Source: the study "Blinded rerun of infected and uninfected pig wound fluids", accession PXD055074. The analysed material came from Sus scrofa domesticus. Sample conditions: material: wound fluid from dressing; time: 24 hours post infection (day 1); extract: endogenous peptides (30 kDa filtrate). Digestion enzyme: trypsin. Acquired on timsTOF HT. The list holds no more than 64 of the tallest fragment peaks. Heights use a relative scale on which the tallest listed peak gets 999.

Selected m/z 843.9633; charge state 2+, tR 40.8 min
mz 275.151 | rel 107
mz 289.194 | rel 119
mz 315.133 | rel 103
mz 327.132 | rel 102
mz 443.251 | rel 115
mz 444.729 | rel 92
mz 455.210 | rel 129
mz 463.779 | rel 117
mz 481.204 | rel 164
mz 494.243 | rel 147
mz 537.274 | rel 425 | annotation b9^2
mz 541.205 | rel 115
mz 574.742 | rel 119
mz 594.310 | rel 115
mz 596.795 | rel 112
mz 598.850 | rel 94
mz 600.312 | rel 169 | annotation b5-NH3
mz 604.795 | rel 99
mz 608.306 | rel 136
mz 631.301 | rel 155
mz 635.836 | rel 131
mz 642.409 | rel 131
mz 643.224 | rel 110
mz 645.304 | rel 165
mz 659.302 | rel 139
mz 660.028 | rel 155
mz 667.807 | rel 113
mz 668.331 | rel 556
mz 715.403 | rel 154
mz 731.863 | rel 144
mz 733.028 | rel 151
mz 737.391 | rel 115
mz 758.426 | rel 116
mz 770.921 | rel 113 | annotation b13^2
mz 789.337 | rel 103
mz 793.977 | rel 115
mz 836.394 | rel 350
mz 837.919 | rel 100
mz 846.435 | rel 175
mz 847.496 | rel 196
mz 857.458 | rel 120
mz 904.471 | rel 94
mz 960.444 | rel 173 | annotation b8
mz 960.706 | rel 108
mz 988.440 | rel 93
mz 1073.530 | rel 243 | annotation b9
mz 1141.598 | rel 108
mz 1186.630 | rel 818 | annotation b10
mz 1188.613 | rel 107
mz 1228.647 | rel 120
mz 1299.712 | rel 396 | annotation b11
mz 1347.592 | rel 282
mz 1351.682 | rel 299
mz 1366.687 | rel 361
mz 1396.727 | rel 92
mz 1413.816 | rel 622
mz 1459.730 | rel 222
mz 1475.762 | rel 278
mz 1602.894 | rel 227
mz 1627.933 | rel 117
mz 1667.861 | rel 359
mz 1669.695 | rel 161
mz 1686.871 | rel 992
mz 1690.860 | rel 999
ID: KFQVNNDNLLLLQQ
How sure: 40%
Other contenders: none